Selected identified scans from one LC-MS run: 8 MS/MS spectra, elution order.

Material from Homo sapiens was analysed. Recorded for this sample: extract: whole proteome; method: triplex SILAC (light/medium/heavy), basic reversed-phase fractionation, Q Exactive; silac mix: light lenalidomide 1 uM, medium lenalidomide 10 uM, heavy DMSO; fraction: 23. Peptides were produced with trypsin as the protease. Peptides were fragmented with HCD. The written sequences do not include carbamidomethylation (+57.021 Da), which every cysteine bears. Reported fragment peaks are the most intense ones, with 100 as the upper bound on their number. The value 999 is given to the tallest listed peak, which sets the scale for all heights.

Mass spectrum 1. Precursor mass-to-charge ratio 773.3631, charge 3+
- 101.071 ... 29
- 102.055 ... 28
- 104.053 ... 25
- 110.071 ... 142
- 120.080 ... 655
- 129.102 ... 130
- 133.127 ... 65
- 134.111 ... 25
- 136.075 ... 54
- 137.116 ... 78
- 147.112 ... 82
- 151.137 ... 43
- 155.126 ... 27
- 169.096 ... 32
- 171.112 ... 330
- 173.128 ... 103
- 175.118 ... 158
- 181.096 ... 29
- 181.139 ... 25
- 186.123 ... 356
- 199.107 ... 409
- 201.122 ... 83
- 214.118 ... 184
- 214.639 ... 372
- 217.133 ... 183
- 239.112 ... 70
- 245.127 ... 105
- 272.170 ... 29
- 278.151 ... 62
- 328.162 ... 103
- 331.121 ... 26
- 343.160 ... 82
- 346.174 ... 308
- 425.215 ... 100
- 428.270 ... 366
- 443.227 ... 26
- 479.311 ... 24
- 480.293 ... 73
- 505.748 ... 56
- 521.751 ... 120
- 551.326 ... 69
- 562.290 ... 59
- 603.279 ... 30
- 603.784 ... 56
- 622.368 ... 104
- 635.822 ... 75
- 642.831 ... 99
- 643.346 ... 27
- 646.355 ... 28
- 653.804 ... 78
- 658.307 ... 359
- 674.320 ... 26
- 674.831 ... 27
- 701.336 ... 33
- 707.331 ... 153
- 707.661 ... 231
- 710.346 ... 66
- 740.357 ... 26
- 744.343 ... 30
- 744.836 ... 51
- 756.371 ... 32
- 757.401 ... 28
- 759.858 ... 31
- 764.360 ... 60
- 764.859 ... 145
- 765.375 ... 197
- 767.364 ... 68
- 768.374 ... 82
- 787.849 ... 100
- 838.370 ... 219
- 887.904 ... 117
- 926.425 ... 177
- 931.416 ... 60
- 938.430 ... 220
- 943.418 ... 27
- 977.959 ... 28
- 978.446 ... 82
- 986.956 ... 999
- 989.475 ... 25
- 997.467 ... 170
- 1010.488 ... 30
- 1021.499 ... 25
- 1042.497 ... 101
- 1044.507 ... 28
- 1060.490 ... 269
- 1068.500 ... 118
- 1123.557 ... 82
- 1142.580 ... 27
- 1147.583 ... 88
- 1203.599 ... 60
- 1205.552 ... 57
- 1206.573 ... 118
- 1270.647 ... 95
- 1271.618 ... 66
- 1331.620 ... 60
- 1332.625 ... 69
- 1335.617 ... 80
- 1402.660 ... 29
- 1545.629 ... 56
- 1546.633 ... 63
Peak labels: 101.071 [imm. Q], 102.055 [imm. E], 120.080 [imm. F], 171.112 [a2], 173.128 [int TV-28], 175.118 [y1], 181.096 [b2-18], 199.107 [b2], 201.122 [int TV], 214.639 [y3^2], 217.133 [int PF-28], 245.127 [int PF], 328.162 [b3-18], 343.160 [int VDQ], 346.174 [b3], 425.215 [b4-18], 428.270 [y3], 443.227 [b4], 521.751 [y8^2], 643.346 [b6], 658.307 [y17^3], 707.331 [y18^3], 707.661 [y18^3+i], 767.364 [parent-18^3], 768.374 [y6-17], 787.849 [y13^2], 838.370 [y14^2], 887.904 [y15^2], 938.430 [y16^2], 977.959 [y17-18^2], 978.446 [y17-17^2], 986.956 [y17^2], 1042.497 [y8], 1060.490 [y18^2]
Peptide matches:
1) TPFPTVTSCAVDQENQDPRR - 99%
Monoisotopic mass: 2317.0757 Da; Order not shown by the fragments: T1-P2, S8-D12, Q13-D17, P18-R19

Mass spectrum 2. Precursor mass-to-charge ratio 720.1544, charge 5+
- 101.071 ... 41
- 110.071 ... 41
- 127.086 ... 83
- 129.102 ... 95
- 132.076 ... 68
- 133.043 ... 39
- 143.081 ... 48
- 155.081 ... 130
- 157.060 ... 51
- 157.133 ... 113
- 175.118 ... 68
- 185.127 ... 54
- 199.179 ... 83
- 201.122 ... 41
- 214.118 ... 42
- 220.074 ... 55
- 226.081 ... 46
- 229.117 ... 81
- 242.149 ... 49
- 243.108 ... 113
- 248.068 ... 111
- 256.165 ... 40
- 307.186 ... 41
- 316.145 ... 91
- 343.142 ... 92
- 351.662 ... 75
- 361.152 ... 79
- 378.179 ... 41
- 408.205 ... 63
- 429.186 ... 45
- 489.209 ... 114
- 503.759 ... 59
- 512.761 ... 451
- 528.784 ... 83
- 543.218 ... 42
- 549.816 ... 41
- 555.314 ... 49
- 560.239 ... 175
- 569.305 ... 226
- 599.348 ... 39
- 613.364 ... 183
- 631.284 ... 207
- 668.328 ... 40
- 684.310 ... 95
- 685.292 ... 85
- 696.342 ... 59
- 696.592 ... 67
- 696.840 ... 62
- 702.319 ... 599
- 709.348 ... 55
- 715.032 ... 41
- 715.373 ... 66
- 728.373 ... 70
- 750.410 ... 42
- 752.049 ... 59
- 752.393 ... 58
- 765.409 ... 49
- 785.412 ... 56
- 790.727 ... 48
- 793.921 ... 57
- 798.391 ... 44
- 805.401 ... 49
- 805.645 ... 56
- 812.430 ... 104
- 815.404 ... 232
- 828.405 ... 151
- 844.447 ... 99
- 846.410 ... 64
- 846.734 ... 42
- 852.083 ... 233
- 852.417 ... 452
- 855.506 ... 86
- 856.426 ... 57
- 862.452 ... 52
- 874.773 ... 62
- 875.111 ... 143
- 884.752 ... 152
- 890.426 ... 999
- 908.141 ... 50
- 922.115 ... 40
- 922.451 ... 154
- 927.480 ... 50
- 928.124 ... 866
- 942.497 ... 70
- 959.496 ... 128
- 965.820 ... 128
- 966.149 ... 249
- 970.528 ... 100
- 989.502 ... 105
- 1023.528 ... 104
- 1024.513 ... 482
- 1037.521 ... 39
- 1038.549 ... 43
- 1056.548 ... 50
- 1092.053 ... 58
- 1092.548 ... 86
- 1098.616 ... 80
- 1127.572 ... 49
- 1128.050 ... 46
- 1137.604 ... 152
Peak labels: 101.071 [imm. Q], 110.071 [imm. H], 133.043 [a1], 143.081 [int AA], 157.133 [int AI-28], 175.118 [y1], 185.127 [int AI], 201.122 [int SL], 214.118 [int AAA], 220.074 [a2], 229.117 [int LD], 242.149 [int LQ], 248.068 [b2], 256.165 [int AAI], 307.186 [y5^2], 343.142 [b3-18], 361.152 [b3], 489.209 [b4], 543.218 [b5-17], 549.816 [y9^2], 599.348 [y10^2], 613.364 [y5], 631.284 [b6], 684.310 [b7-18], 685.292 [b7-17], 702.319 [b7], 728.373 [y19^3], 750.410 [y13^2], 752.049 [y20^3], 785.412 [y14-17^2], 793.921 [y14^2], 815.404 [b8], 828.405 [y22^3], 844.447 [y15^2], 852.083 [y23^3], 852.417 [y23^3+i], 855.506 [y7], 890.426 [y24^3], 928.124 [y25^3], 959.496 [y17^2], 965.820 [y26^3], 966.149 [y26^3+i], 970.528 [y8], 989.502 [y27^3], 1023.528 [y18^2], 1092.053 [y19^2], 1092.548 [y19^2+i], 1098.616 [y9], 1127.572 [y20^2]
Peptide matches:
1) CSLQAAAILDANDAHQTETSSSQVKDNKPLVER - 99%
Monoisotopic mass: 3595.7537 Da; Order not shown by the fragments: C1-S2, N12-D13, T17-E18, S21-Q23, N27-K28, P29-E32

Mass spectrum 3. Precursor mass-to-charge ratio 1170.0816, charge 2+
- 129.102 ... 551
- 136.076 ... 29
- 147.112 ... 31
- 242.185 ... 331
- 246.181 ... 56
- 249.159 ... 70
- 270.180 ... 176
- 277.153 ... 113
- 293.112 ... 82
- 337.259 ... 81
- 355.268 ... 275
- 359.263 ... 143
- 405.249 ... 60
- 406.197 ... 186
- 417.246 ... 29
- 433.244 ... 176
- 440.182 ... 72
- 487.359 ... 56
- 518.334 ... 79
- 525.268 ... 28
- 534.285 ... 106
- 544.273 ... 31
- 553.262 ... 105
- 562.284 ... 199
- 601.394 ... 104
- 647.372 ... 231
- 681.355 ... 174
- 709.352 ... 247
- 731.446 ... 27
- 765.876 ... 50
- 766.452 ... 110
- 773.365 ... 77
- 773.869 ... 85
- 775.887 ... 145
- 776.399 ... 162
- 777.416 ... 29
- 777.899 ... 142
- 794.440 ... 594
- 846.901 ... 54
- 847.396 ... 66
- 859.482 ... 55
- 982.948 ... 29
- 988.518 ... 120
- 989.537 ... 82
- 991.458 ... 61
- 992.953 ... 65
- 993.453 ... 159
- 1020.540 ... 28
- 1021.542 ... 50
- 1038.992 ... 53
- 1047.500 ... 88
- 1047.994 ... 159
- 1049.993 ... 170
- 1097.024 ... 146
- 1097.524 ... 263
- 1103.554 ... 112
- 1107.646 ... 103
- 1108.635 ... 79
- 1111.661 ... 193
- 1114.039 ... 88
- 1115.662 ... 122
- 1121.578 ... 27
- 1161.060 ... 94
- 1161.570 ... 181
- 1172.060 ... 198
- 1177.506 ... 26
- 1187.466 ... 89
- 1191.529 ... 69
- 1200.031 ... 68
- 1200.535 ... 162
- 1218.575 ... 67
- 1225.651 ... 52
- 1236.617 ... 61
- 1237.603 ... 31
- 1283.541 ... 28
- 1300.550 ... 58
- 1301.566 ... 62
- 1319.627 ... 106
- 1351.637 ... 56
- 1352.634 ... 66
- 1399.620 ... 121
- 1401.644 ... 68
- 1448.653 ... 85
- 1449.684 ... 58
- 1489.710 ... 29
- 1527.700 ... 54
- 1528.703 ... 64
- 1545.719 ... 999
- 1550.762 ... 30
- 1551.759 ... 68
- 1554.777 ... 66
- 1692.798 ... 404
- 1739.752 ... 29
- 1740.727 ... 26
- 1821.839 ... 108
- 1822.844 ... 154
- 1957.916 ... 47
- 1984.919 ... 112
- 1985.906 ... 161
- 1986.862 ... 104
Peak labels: 129.102 [y1-18], 136.076 [imm. Y], 147.112 [y1], 242.185 [b2], 246.181 [y2], 249.159 [int IY-28], 277.153 [int IY], 293.112 [int YE], 337.259 [b3-18], 355.268 [b3], 359.263 [y3], 405.249 [int KIY], 406.197 [int IYE], 440.182 [int YEF], 487.359 [y4], 518.334 [b4], 553.262 [int IYEF], 601.394 [y5], 647.372 [b5], 766.452 [a6], 773.365 [y13^2], 773.869 [y13^2+i], 777.416 [b6-17], 794.440 [b6], 846.901 [y14^2], 847.396 [y14^2+i], 859.482 [y7], 988.518 [y8], 992.953 [y16^2], 1020.540 [b8], 1038.992 [b17-17^2], 1047.500 [b17^2], 1047.994 [b17^2+i], 1097.024 [b18^2], 1097.524 [b18^2+i], 1103.554 [y9], 1121.578 [b9], 1161.060 [parent-18^2], 1161.570 [parent-17^2], 1218.575 [y10], 1236.617 [b10], 1319.627 [y11], 1351.637 [b11], 1352.634 [b11+i], 1448.653 [y12], 1527.700 [y13-18], 1528.703 [y13-17], 1545.719 [y13], 1692.798 [y14], 1821.839 [y15], 1822.844 [y15+i], 1984.919 [y16], 1985.906 [y16+i]
Peptide matches:
1) IKIYEFPETDDEEENKLVK - 99%
Monoisotopic mass: 2338.1580 Da; Order not shown by the fragments: I1-K2

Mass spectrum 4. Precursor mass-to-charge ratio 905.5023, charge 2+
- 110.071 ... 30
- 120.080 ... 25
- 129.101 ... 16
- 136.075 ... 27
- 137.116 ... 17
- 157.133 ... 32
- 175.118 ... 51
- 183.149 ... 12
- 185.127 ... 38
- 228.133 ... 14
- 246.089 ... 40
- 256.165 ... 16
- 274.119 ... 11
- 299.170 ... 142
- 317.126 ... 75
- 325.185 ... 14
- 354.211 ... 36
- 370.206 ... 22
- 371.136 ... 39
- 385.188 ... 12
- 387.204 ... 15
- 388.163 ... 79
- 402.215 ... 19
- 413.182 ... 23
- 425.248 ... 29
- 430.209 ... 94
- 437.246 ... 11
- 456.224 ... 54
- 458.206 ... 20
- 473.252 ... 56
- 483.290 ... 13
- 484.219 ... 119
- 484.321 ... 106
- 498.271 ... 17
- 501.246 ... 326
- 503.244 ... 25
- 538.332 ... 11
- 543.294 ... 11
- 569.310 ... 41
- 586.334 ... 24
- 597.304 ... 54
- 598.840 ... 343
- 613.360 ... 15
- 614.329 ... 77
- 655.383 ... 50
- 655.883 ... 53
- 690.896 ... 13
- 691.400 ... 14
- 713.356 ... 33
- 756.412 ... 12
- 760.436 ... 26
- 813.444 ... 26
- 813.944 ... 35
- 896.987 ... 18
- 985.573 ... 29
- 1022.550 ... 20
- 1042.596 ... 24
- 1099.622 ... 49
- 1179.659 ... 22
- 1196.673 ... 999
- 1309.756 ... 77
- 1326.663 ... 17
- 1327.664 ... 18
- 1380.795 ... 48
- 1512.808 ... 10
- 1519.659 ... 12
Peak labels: 120.080 [imm. F], 157.133 [a2], 175.118 [y1], 185.127 [b2], 228.133 [int LN], 246.089 [int NM], 299.170 [b3], 317.126 [int NMA], 325.185 [int IPGG], 402.215 [a4], 413.182 [b4-17], 430.209 [b4], 437.246 [int PGGPK], 473.252 [a5], 484.219 [b5-17], 484.321 [y4], 501.246 [b5], 586.334 [a6], 597.304 [b6-17], 598.840 [y11^2], 613.360 [y5], 614.329 [b6], 655.383 [y12^2], 655.883 [y12^2+i], 690.896 [y13^2], 691.400 [y13^2+i], 756.412 [y14^2], 760.436 [y6], 813.444 [y15^2], 813.944 [y15^2+i], 896.987 [parent-17^2], 985.573 [y8], 1042.596 [y9], 1099.622 [y10], 1179.659 [y11-17], 1196.673 [y11], 1309.756 [y12], 1326.663 [b13], 1327.664 [b13+i], 1380.795 [y13]
Peptide matches:
1) ALNMAIPGGPKFEPLVR - 99%
Monoisotopic mass: 1808.9971 Da; Order not shown by the fragments: A1-L2, P10-K11, P14-V16

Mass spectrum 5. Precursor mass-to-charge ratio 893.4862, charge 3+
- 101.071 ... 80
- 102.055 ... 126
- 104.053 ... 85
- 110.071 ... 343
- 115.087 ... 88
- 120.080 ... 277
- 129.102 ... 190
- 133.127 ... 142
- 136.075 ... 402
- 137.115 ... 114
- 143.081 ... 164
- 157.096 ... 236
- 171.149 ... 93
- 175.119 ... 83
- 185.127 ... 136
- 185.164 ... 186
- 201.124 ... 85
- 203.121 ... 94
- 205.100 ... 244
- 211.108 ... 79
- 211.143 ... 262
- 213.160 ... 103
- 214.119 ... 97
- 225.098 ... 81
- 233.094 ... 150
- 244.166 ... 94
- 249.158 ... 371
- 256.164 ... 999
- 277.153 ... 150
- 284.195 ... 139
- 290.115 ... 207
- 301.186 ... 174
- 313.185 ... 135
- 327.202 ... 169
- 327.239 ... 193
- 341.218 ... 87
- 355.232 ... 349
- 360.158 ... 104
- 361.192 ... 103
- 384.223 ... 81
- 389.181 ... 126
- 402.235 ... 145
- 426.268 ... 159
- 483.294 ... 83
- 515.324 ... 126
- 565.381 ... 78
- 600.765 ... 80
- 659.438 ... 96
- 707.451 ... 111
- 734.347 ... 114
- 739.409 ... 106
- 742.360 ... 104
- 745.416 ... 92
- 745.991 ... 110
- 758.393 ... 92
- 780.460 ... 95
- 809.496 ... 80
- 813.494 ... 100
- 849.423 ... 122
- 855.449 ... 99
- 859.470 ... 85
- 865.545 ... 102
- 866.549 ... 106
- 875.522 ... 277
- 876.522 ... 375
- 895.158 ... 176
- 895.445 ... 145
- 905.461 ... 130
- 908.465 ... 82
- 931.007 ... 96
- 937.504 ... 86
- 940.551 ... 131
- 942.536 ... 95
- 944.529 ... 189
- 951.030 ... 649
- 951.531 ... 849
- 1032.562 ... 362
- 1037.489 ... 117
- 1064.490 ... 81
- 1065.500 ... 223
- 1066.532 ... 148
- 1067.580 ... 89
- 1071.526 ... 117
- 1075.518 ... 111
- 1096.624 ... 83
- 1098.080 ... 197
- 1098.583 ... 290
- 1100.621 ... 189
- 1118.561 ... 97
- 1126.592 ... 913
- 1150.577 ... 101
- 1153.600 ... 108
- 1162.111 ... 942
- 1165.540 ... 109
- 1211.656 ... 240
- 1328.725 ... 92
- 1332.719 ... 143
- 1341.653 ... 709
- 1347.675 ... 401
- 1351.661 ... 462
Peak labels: 102.055 [imm. E], 104.053 [imm. M], 110.071 [imm. H], 115.087 [a2], 129.102 [y1-18], 136.075 [imm. Y], 143.081 [b2], 244.166 [y2], 249.158 [y5-18^2], 256.164 [b3], 284.195 [int ALV], 301.186 [y3], 327.202 [int NLV], 327.239 [a4], 341.218 [int LVAG], 355.232 [b4], 384.223 [y4-18], 402.235 [y4], 426.268 [b5], 483.294 [b6], 515.324 [y5], 739.409 [y13^2], 951.030 [y17^2], 951.531 [y17^2+i], 1032.562 [y18^2], 1098.080 [y19^2], 1098.583 [y19^2+i], 1126.592 [y20^2], 1153.600 [y21-17^2], 1162.111 [y21^2], 1211.656 [y22^2]
Peptide matches:
1) AALVAGMYPNLVHVDRENLVLTGPK as its M+1 isotope - 90%
Monoisotopic mass: 2676.4421 Da; Order not shown by the fragments: P9-V12, H13-V20, P24-K25

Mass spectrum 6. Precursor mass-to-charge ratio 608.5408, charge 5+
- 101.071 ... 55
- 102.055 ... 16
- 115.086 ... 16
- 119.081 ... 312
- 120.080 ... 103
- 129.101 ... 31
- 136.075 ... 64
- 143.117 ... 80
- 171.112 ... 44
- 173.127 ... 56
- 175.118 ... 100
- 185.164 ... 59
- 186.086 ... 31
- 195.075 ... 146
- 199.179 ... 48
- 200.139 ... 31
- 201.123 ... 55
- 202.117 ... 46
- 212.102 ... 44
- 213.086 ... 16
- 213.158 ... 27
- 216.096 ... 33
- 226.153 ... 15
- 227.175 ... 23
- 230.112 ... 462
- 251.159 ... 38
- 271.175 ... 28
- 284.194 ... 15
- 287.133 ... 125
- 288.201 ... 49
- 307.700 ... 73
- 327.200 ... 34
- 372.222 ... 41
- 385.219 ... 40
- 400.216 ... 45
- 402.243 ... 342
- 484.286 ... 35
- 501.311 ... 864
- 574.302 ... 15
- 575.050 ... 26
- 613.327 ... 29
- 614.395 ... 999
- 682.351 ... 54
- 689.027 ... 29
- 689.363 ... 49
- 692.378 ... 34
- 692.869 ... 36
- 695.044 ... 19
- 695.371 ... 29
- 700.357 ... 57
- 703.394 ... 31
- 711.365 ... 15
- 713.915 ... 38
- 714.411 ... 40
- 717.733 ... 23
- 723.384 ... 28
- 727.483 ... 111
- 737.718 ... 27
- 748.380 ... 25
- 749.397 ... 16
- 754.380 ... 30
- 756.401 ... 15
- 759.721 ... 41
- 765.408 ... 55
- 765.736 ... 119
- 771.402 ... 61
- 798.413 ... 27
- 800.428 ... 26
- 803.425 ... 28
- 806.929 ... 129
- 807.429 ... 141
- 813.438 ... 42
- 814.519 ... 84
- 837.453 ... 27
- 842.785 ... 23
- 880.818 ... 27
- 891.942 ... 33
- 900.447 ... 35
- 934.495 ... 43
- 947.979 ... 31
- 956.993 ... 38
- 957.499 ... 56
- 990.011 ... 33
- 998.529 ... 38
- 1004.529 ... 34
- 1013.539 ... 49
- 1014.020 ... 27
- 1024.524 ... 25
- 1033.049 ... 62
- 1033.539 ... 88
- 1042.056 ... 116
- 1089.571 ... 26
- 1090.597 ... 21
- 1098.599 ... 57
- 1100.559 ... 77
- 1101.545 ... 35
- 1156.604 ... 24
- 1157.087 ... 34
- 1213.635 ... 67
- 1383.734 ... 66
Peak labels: 101.071 [imm. Q], 102.055 [imm. E], 143.117 [int GL-28], 171.112 [int GL], 173.127 [int LS-28], 175.118 [y1], 185.164 [int LV-28], 186.086 [int QG], 199.179 [int LL-28], 201.123 [int LS], 202.117 [a2], 212.102 [b2-18], 213.086 [b2-17], 213.158 [int LV], 216.096 [int SQ], 226.153 [int PK], 227.175 [int LL], 230.112 [b2], 251.159 [y4^2], 271.175 [y2-17], 284.194 [int GLL], 287.133 [b3], 288.201 [y2], 307.700 [y5^2], 327.200 [int PKT], 372.222 [a4], 385.219 [y3-17], 400.216 [b4], 402.243 [y3], 484.286 [y4-17], 501.311 [y4], 613.327 [b16^3], 614.395 [y5], 711.365 [b7-18], 713.915 [y13^2], 714.411 [y13^2+i], 727.483 [y6], 771.402 [b21^3], 798.413 [b14-17^2], 806.929 [b14^2], 807.429 [b14^2+i], 814.519 [y7], 1090.597 [y19-17^2], 1156.604 [b21^2]
Peptide matches:
1) TQGLLSEILRKEEDPKTASQSLLVNLR - 99%
Monoisotopic mass: 3037.6772 Da; Order not shown by the fragments: T1-Q2, L5-D14, P15-K16, T17-Q20

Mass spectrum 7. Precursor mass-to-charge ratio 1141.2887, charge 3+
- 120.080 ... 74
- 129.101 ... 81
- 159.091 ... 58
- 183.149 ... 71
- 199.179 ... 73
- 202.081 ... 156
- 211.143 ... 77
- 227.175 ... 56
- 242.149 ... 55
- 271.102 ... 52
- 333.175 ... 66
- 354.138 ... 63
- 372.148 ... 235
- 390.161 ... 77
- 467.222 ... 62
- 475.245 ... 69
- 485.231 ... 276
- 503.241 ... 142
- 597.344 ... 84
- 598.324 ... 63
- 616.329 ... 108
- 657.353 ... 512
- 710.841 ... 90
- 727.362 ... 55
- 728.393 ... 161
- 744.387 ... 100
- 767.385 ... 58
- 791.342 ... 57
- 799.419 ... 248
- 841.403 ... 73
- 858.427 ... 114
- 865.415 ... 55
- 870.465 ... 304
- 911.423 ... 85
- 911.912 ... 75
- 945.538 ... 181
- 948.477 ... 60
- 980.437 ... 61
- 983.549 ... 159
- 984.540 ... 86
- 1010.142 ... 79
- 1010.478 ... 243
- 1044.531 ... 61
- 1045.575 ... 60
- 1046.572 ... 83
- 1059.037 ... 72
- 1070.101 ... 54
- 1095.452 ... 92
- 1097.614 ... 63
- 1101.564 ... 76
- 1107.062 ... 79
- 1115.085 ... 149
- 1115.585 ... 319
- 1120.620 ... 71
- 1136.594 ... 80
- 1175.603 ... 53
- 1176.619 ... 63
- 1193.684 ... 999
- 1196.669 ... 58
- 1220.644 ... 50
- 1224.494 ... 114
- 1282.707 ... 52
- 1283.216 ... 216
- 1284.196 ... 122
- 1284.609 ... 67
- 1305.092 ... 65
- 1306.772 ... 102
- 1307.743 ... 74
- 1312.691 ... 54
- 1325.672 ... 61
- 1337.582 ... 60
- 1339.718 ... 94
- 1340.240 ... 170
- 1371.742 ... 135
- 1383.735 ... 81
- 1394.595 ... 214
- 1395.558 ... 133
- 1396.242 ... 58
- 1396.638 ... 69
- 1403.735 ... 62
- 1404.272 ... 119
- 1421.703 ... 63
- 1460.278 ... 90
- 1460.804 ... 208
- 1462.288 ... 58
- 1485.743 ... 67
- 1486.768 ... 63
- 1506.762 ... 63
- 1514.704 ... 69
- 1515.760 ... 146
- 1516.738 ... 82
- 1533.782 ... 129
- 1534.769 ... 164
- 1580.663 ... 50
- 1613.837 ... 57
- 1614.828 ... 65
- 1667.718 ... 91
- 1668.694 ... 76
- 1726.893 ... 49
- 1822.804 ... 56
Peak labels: 129.101 [y1-18], 202.081 [b2], 271.102 [b3-18], 333.175 [y3], 372.148 [b4-18], 390.161 [b4], 485.231 [b5-18], 503.241 [b5], 597.344 [y12^2], 598.324 [b6-18], 616.329 [b6], 657.353 [y6], 727.362 [b7-17], 728.393 [y7], 744.387 [b7], 799.419 [y8], 841.403 [b8-17], 858.427 [b8], 870.465 [y9], 983.549 [y10], 1115.085 [b20^2], 1115.585 [b20^2+i], 1193.684 [y12], 1282.707 [y24^2], 1306.772 [y13]
Peptide matches:
1) NSSTIIQNPVETPKKDYSLLPLLAAAPQVGEK - 90%
Monoisotopic mass: 3420.8504 Da; Order not shown by the fragments: N1-S2, S3-T4, P9-L19, P21-L22, P27-V29, G30-K32

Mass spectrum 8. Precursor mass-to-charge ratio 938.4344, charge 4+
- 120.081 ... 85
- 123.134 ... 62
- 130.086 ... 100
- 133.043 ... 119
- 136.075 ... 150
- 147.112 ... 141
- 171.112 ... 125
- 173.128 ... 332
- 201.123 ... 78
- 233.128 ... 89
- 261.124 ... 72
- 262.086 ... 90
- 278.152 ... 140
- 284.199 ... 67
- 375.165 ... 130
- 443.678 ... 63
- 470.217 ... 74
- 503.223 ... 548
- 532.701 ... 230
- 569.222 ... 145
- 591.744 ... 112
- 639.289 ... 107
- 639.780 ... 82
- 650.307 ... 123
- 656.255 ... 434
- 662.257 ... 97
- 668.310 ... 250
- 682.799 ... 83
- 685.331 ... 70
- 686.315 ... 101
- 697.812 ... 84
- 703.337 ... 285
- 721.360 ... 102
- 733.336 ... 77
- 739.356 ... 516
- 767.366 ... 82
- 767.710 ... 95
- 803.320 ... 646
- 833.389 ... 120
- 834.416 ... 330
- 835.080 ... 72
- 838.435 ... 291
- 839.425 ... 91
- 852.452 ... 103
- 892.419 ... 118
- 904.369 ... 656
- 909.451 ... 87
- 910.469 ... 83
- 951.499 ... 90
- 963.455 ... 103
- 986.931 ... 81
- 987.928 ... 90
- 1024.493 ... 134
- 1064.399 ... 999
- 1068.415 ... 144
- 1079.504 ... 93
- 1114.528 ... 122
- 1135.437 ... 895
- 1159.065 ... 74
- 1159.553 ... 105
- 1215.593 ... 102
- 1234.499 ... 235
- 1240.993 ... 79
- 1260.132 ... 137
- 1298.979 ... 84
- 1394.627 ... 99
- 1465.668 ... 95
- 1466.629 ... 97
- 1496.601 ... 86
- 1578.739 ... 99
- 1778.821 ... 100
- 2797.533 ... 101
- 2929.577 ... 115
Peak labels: 120.081 [imm. F], 130.086 [y1-17], 133.043 [imm. C(cam)], 136.075 [imm. Y], 147.112 [y1], 171.112 [int VA], 173.128 [a2], 201.123 [b2], 261.124 [y2-17], 262.086 [int TC], 278.152 [y2], 375.165 [int PYN], 443.678 [y7-18^2], 503.223 [int PYNQ], 532.701 [y8^2], 569.222 [y4], 656.255 [y5], 685.331 [b6-18], 686.315 [b6-17], 703.337 [b6], 803.320 [y6], 904.369 [y7], 986.931 [y17^2], 1064.399 [y8], 1135.437 [y9], 1234.499 [y10]
Peptide matches:
1) SLPYNQPGTCYTLVALPKEDPTAVACTFSCMMK - 90%
Monoisotopic mass: 3749.7272 Da; Order not shown by the fragments: S1-L2, P3-Q6, P7-L16, P17-A23, C30-M31